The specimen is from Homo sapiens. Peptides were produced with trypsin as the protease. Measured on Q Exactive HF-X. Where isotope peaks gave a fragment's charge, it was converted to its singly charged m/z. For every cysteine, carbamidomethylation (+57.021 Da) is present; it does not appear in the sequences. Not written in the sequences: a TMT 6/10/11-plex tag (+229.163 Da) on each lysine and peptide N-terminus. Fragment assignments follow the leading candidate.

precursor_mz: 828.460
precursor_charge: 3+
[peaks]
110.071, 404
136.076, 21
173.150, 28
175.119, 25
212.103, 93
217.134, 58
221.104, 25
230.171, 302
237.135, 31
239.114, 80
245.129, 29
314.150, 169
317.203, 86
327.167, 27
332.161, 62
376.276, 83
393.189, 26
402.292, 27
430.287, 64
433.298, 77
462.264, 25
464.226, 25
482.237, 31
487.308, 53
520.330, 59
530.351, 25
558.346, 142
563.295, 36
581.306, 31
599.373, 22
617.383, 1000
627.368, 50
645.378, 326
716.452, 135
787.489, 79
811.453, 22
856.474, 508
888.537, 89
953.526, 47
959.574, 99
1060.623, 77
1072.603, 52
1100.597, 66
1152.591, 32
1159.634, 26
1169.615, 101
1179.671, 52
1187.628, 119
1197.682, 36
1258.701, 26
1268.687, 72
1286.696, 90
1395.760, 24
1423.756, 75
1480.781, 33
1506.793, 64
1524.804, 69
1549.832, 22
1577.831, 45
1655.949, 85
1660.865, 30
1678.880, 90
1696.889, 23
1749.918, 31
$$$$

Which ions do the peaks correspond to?
376.276 -> y1 +K, 433.298 -> y2 +G, 520.330 -> y3 +S, 617.383 -> y4 +P, 716.452 -> y5 +V, 787.489 -> y6 +A, 888.537 -> y7 +T, 959.574 -> y8 +A, 1060.623 -> y9 +T, 1197.682 -> y10 +H, 317.203 -> b1 +S, 430.287 -> b2 +I, 487.308 -> b3 +G, 558.346 -> b4 +A, 645.378 -> b5 +S, 856.474 -> b7 +PN, 953.526 -> b8 +P, 1100.597 -> b9 +F, 1187.628 -> b10 +S, 1286.696 -> b11 +V, 1423.756 -> b12 +H, 1524.804 -> b13 +T, 1696.889 -> b15 +AT, 599.373 -> y4-18, 1179.671 -> y10-18, 627.368 -> b5-18, 1169.615 -> b10-18, 1268.687 -> b11-18, 1506.793 -> b13-18, 1577.831 -> b14-18, 1678.880 -> b15-18, 1749.918 -> b16-18, 402.292 -> a2, 530.351 -> a4, 1072.603 -> a9, 1159.634 -> a10, 1258.701 -> a11, 1395.760 -> a12, 212.103 -> int. PN, 217.134 -> int. PF-28, 221.104 -> int. HT-18, 237.135 -> int. VH, 239.114 -> int. HT, 245.129 -> int. PF, 314.150 -> int. PFS-18, 332.161 -> int. PFS, 110.071 -> imm. H, 230.171 -> whole tag

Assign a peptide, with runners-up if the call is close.
SIGASPNPFSVHTATAVPSGK [almost certain]

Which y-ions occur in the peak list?
y1, y2, y3, y4, y5, y6, y7, y8, y9 and y10.

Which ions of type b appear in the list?
b1, b2, b3, b4, b5, b7, b8, b9, b10, b11, b12, b13 and b15.